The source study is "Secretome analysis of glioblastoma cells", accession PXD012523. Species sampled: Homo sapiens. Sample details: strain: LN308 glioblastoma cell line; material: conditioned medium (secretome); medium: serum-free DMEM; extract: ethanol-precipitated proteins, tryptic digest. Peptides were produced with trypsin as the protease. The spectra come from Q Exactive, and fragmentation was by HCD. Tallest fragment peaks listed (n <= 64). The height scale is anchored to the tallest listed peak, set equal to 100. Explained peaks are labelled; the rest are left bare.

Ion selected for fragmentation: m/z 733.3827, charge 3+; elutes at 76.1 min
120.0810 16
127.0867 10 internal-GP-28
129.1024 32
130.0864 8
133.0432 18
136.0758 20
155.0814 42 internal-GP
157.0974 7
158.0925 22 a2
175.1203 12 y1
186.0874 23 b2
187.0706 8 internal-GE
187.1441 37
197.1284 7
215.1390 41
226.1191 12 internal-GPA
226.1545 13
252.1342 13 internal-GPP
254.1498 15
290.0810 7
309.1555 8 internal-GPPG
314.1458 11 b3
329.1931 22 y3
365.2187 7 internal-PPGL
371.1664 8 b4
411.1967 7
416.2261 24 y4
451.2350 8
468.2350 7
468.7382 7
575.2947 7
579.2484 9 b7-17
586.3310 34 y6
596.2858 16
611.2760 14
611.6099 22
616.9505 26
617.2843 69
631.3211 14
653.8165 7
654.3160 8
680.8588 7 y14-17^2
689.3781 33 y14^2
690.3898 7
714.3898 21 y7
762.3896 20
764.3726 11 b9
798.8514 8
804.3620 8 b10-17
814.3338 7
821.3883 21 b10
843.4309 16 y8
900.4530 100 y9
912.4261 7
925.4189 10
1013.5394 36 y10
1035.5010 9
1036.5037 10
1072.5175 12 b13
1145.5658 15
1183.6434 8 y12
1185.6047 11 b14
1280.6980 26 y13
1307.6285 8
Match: (cam)-GAQGPAGPAGPPGLIGEQGISGPR - 0.60